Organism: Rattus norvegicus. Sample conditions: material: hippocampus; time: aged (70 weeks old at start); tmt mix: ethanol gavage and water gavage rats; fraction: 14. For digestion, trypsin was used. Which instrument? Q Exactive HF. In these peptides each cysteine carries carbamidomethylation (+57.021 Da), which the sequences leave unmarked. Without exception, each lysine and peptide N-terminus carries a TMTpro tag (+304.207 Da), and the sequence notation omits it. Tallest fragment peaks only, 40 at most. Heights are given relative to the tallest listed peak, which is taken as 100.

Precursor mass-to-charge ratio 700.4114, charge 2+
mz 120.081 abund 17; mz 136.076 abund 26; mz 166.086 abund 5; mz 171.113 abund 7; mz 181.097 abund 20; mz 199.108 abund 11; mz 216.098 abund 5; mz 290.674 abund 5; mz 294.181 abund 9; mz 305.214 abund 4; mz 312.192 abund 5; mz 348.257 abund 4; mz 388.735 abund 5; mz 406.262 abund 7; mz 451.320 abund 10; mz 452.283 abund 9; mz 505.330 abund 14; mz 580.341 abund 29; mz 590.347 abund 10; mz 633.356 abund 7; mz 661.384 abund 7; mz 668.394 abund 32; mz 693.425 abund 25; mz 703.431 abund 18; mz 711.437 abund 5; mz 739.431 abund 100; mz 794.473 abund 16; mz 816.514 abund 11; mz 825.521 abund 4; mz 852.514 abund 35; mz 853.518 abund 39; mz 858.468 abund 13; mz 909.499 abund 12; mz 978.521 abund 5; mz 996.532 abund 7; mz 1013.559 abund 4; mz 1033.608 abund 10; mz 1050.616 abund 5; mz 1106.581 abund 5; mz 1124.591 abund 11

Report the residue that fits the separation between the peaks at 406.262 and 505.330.
A difference of 99.068 is observed; it matches valine (V), residue mass 99.068.

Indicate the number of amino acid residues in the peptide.
10 amino acid residues.

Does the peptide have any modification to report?
No modifications to list.

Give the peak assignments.
120.081 = imm(F), 136.076 = imm(Y), 166.086 = y1, 171.113 = int. PT-CO, 181.097 = int. PT-H2O, 199.108 = int. PT, 294.181 = int. LPT-H2O, 305.214 = tag ion, 312.192 = int. LPT, 406.262 = b1, 505.330 = b2, 668.394 = b3, 711.437 = a4, 739.431 = b4, 852.514 = b5, 1050.616 = b7

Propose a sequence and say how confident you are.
{"TVYALPTIAF": 0.99}

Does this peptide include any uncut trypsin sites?
No missed sites.

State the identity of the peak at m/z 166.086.
Ion: y1. m/z: 166.086. Corresponds to the last residue (F), charge 1+.

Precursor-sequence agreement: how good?
We calculate m/z 700.4114, so the error is -0.1 ppm.

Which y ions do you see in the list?
y1.